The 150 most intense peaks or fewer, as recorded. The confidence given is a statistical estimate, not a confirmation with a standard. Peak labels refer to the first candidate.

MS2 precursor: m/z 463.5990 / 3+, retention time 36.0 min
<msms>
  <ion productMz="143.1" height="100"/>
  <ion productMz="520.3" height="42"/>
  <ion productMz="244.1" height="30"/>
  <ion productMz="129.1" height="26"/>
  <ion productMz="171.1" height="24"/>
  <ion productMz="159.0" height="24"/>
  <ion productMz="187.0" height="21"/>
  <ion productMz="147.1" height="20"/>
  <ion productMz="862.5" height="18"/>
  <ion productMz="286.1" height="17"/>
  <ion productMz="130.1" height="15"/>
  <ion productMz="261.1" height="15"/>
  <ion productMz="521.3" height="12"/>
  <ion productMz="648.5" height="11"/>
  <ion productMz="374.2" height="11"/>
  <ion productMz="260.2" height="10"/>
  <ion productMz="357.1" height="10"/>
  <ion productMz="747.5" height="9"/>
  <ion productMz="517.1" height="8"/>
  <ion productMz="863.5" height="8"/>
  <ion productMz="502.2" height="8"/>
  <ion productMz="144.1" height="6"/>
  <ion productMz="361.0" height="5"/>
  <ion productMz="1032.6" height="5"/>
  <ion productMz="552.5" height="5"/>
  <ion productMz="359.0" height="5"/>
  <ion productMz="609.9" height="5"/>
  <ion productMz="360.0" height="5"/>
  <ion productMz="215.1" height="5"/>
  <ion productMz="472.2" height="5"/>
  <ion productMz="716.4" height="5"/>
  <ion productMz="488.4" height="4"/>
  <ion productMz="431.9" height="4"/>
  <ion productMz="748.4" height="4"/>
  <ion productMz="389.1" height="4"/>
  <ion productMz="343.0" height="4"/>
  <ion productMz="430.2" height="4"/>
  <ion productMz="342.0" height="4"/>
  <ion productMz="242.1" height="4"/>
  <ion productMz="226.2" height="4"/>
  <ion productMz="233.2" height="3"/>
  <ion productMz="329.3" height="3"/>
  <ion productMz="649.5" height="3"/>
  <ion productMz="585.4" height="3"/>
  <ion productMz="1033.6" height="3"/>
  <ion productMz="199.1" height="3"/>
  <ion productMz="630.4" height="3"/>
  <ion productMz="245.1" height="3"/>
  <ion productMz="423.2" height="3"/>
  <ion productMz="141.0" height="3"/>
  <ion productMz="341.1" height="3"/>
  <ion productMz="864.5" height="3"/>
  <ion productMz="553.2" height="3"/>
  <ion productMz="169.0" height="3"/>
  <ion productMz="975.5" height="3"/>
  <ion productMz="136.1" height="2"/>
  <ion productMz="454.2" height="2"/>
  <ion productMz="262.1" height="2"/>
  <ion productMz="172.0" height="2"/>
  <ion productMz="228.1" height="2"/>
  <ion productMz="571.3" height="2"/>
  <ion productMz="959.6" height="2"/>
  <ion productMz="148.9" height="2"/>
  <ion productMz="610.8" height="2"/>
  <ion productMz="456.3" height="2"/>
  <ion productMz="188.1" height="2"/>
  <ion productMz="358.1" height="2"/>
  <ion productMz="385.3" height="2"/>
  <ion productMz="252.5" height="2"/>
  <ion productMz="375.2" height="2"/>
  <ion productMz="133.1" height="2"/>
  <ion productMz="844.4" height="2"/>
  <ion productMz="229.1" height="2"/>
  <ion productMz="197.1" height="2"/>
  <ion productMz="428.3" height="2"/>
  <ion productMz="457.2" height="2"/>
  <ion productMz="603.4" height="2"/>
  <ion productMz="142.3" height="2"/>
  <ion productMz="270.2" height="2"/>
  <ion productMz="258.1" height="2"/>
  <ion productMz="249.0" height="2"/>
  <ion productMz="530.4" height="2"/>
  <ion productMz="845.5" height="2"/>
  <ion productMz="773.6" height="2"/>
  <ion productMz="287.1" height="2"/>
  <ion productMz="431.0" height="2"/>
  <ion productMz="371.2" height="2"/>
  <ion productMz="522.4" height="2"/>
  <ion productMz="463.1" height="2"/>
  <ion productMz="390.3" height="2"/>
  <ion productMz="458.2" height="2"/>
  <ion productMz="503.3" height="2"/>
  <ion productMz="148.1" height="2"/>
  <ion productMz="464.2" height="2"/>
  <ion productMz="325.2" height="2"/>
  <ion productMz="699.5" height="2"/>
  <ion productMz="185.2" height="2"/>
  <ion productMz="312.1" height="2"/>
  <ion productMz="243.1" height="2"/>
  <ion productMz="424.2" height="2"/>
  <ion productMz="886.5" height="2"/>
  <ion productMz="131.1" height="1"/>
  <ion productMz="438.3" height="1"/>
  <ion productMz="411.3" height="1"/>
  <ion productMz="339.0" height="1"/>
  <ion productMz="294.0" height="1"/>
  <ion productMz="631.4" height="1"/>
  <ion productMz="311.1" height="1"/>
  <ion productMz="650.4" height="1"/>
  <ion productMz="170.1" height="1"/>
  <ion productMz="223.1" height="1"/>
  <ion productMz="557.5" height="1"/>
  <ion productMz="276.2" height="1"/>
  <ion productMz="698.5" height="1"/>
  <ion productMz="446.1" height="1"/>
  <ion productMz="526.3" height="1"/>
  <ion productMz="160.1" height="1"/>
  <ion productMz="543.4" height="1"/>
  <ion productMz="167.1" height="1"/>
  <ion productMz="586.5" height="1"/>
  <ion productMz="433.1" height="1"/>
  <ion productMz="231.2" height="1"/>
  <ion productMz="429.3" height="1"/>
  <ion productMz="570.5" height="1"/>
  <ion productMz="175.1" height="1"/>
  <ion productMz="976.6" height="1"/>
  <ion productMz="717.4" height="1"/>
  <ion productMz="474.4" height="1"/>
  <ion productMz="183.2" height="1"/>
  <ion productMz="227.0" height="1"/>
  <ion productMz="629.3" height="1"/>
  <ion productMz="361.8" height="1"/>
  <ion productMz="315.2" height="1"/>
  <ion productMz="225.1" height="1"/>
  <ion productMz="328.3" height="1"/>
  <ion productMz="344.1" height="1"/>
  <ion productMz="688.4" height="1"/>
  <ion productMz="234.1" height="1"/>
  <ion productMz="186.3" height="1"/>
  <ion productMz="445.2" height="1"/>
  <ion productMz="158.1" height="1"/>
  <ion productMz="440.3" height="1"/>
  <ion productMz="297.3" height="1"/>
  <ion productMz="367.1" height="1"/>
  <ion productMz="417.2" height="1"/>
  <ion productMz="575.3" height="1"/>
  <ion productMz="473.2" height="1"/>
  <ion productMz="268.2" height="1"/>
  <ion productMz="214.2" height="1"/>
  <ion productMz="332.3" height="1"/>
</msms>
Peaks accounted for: 147.1 is y1+, 260.2 is y2+, 423.2 is y3+, 520.3 is y4+, 648.5 is y5+, 747.5 is y6+, 374.2 is y6++, 862.5 is y7+, 431.9 is y7++, 975.5 is y8+, 488.4 is y8++, 1032.6 is y9+, 517.1 is y9++, 552.5 is y10++, 609.9 is y11++, 171.1 is b2+, 286.1 is b3+, 357.1 is b4+, 129.1 is y1-H2O+, 502.2 is y4-H2O+, 630.4 is y5-H2O+, 143.1 is a2+, 136.1 is immonium Y, 358.1 is b4+ 13C, 503.3 is y4-H2O+ 13C, 521.3 is y4+ 13C, 631.4 is y5-H2O+ 13C, 649.5 is y5+ 13C, 748.4 is y6+ 13C, 863.5 is y7+ 13C, 976.6 is y8+ 13C, 1033.6 is y9+ 13C
Putative peptide: AVDAGLN[Deamidated]VKPYIK (almost certain, 98%)
Molecular formula: C64H105N15O19
Error: +2.9 ppm
Bond coverage: 11 of 12
Stretches of unproven order: A1-V2

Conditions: Sample source (organism): Sus scrofa domesticus. Experimental condition: strain: Yorkshire; material: seminal plasma extracellular vesicles; extract: ultracentrifugation-isolated vesicles, urea lysis, FASP trypsin digest. Cleavage enzyme: trypsin. The mass spectrometer used was Orbitrap Fusion, with HCD as the fragmentation method. Fragment masses are of low resolution, good to about 0.5 m/z.